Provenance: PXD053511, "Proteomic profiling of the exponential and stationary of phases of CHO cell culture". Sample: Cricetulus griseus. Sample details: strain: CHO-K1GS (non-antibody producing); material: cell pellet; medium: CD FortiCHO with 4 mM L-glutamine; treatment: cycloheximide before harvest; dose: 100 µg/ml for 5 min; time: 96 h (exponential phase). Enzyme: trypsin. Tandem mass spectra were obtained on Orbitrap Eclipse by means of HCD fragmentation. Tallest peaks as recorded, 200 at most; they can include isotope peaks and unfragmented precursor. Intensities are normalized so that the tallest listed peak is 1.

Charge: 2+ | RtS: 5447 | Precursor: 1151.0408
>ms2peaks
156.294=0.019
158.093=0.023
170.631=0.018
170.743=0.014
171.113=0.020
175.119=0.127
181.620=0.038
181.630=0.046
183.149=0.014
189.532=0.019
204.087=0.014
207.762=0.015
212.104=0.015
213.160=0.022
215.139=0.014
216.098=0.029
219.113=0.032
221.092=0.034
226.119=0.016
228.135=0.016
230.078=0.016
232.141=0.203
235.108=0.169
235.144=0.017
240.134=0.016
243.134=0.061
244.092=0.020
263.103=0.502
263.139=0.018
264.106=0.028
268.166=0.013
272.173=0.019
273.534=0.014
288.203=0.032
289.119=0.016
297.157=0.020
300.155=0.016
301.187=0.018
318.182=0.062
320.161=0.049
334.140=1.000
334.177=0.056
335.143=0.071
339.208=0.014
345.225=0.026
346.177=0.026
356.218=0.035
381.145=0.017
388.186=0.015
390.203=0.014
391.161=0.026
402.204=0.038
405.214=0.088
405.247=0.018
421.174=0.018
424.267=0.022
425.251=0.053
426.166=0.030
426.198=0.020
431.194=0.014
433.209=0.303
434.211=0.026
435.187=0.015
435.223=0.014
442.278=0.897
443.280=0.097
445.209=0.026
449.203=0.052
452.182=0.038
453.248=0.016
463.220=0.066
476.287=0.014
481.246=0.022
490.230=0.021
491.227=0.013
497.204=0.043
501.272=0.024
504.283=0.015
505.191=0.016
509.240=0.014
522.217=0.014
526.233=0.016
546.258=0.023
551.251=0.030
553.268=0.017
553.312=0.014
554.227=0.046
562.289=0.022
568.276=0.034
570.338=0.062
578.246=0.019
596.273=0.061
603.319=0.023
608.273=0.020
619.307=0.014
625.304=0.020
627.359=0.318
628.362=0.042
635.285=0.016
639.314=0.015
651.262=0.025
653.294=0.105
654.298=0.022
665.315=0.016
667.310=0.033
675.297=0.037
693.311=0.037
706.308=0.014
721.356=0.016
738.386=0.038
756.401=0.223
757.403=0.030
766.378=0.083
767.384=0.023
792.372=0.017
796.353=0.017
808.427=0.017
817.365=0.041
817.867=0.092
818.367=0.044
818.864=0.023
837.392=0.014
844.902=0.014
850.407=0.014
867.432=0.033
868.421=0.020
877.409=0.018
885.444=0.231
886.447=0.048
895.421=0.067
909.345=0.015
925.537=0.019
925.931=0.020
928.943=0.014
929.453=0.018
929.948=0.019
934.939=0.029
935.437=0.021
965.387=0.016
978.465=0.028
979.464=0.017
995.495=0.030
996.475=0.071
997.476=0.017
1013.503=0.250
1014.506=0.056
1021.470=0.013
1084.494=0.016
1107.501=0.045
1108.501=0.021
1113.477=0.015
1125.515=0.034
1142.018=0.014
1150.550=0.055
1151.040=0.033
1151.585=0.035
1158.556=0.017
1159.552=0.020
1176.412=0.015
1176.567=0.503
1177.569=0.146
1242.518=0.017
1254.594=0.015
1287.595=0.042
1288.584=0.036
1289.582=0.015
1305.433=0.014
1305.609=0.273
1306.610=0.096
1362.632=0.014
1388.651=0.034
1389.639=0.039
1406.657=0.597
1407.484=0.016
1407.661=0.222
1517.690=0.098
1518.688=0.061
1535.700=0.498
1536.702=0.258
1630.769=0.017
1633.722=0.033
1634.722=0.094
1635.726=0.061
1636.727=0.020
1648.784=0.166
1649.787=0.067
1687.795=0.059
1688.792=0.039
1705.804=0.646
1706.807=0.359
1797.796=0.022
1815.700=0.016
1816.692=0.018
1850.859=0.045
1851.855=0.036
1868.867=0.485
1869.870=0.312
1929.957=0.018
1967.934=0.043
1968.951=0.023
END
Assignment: DFAVYGLETEYQEEGQPLGR
Chance of being right: 0.99
Modifications: none | Molecular formula: C102H149N25O36 | Calculated monoisotopic mass: 2300.0597 Da | Backbone bonds with an ion: 18 of 19 | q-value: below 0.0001 | Measured neutral mass: 2300.067 Da | Order not fixed by the main ion series: D1-F2
Ion assignments: y1 (175.119); y2 (232.141); y3 (345.225); y4 (442.278); y5 (570.338); y6 (627.359); y7 (756.401); y8 (885.444); y9 (1013.503); y10 (1176.567); y11 (1305.609); y12 (1406.657); y13 (1535.700); y14 (1648.784); y15 (1705.804); y16 (1868.867); y16^2+ (934.939); y17 (1967.934); b2 (263.103); b3 (334.140); b4 (433.209); b5 (596.273); b6 (653.294); b7 (766.378); b8 (895.421); b9 (996.475); b10 (1125.515); y1-NH3 (158.093); y4-H2O (424.267); y4-NH3 (425.251); y5-NH3 (553.312); y7-H2O (738.386); y8-H2O (867.432); y8-NH3 (868.421); y9-H2O (995.495); y10-H2O (1158.556); y11-H2O (1287.595); y12-H2O (1388.651); y12-NH3 (1389.639); y13-H2O (1517.690); y14-H2O (1630.769); y15-H2O (1687.795); y16-H2O (1850.859); y16-H2O^2+ (925.931); b6-H2O (635.285); b8-H2O (877.409); b9-H2O (978.465); b10-H2O (1107.501); a2 (235.108); a4 (405.214); a5 (568.276); prec^2+ (1151.040); int AV (171.113); int LE-CO (215.139); int FA (219.113); int YG (221.092); int QP (226.119); int VY-CO (235.144); int LE (243.134); int VY (263.139); int PLG (268.166); int GLE (300.155); int FAV (318.182); int VYG (320.161); int AVY (334.177); int EYQ (421.174); int YGLE (463.220); int FAVY (481.246); int TEYQ (522.217); b2 isotope (264.106); b3 isotope (335.143); b4 isotope (434.211); y4 isotope (443.280); y6 isotope (628.362); b6 isotope (654.298); y7 isotope (757.403); b7 isotope (767.384); y8 isotope (886.447); y16^2+ isotope (935.437); b9-H2O isotope (979.464); b9 isotope (997.476); y9 isotope (1014.506); b10-H2O isotope (1108.501); y10-H2O isotope (1159.552); y10 isotope (1177.569); y11 isotope (1306.610); y12 isotope (1407.661); y13-H2O isotope (1518.688); y13 isotope (1536.702); y14 isotope (1649.787); y15-H2O isotope (1688.792); y15 isotope (1706.807); y16-H2O isotope (1851.855); y16 isotope (1869.870); y17 isotope (1968.951)